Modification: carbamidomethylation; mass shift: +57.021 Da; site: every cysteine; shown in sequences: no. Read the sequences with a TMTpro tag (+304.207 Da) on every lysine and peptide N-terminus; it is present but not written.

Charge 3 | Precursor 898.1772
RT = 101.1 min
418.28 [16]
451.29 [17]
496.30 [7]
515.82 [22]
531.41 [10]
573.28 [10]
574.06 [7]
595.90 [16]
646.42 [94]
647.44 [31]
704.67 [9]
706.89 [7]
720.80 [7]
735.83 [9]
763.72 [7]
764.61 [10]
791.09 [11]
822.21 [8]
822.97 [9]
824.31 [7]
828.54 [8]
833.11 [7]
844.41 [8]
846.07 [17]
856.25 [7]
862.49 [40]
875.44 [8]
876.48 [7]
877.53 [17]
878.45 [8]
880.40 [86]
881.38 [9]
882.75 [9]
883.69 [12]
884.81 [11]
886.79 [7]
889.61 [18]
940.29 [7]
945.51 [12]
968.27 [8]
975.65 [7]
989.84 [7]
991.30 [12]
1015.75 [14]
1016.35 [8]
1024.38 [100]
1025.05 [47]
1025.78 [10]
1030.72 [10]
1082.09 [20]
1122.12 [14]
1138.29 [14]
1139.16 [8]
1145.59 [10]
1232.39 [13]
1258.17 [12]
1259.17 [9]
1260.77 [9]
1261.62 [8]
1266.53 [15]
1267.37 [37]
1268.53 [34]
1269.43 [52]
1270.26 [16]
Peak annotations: 1024.38 -> y12++, 646.42 -> b3, 647.44 -> b3 isotope, 451.29 -> y1, 418.28 -> b1, 1138.29 -> y14++, 883.69 -> y2, 1030.72 -> y3, 531.41 -> b2, 1145.59 -> y4, 1260.77 -> y5, 822.97 -> b12-H2O++, 704.67 -> y6++, 1261.62 -> y5 isotope, 940.29 -> y10++, 975.65 -> y11++
Rank 1: LLDPANTQQFDDFKK, probability 0.99
Chemical formula: C104[13C]21H197N23[15N]6O35 | Bonds covered: 11 of 14 | Protein's organism: Rattus norvegicus | Neutral mass: 2691.510 Da | Order not shown by the fragments: N6-Q9

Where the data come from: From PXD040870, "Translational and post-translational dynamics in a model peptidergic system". organism=Rattus norvegicus. Proteome and phosphoproteome of rat supraoptic nucleus (neuronal cell bodies) and neurointermediate lobe (axonal terminals) were compared between control rats and rats water-deprived for 48 hours. Samples were TMTpro 16-plex labelled, pooled and fractionated by high pH reversed-phase chromatography before LC-MS/MS. Proteolysis was carried out with trypsin. Spectra were recorded on Orbitrap Fusion Lumos using CID fragmentation. Expect fragment mass errors of up to 0.5 m/z.